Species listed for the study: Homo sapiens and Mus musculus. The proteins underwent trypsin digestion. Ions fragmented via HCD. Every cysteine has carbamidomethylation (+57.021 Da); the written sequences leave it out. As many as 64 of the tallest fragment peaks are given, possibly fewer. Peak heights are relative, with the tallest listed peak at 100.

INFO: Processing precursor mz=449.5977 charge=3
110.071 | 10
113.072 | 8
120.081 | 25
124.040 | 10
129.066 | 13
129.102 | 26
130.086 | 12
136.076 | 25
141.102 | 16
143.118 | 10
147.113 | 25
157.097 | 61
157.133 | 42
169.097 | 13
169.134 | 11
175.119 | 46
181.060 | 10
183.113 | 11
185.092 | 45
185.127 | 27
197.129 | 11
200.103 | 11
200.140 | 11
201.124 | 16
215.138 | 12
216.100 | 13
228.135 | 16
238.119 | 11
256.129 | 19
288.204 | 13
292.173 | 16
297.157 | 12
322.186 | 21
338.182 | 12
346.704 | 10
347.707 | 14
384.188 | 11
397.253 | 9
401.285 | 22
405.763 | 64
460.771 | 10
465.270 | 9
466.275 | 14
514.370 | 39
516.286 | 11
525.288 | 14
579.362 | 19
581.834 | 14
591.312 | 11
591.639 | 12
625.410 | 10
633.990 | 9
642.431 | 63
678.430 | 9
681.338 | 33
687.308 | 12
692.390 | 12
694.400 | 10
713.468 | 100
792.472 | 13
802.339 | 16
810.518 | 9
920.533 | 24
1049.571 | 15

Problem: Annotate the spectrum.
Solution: 175.119 = y1, 466.275 = y3, 579.362 = y4, 678.430 = y5, 792.472 = y6, 920.533 = y8, 460.771 = y8^2, 1049.571 = y9, 525.288 = y9^2, 581.834 = y10^2, 185.127 = b2, 516.286 = y9-18^2, 157.133 = a2, 136.076 = Imm-Y

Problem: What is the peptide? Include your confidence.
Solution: IALEGANVIYKR
Confidence: 0.99

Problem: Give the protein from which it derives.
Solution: TATA box-binding protein-like 1 (TBPL1, P62380, Homo sapiens), residues 31 to 42 (shared; other genes: 1).